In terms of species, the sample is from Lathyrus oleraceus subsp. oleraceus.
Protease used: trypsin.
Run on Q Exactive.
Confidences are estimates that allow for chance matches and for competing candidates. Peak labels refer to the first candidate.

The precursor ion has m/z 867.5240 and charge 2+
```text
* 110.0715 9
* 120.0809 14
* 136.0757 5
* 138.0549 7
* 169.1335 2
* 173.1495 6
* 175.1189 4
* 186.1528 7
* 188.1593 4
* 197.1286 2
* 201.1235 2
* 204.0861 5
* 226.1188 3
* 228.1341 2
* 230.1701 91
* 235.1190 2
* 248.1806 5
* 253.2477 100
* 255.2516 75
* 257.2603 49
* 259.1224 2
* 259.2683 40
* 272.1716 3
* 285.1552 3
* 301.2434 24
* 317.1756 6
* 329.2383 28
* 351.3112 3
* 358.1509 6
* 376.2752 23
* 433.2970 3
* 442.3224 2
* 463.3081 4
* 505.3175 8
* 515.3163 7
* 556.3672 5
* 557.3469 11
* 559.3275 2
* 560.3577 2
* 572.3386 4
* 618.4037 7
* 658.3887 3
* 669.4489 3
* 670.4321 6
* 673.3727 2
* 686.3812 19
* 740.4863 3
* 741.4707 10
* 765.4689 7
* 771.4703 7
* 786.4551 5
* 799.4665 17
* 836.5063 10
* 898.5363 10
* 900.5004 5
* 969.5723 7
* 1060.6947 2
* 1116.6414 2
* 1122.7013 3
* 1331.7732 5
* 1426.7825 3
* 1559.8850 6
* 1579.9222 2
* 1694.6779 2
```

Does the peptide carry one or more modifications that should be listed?
Yes. What should be reported: a TMT 6/10/11-plex tag on the N-terminus and a TMT 6/10/11-plex tag on K11.

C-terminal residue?
Lysine, symbol K.

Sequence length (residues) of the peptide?
Its length is 11 residues.

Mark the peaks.
| m/z | ion |
|---|---|
| 376.2752 | y1 |
| 505.3175 | y2 |
| 618.4037 | y3 |
| 765.4689 | y4 |
| 836.5063 | y5 |
| 329.2383 | b1 |
| 515.3163 | b2 |
| 572.3386 | b3 |
| 686.3812 | b4 |
| 799.4665 | b5 |
| 898.5363 | b6 |
| 969.5723 | b7 |
| 1116.6414 | b8 |
| 301.2434 | a1 |
| 658.3887 | a4 |
| 771.4703 | a5 |
| 285.1552 | internal GNL |
| 358.1509 | internal WGN |
| 120.0809 | imm. F |
| 230.1701 | tag ion |

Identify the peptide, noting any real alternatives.
[+229.1629]-VWGNLVAFLEK[+229.1629], near certain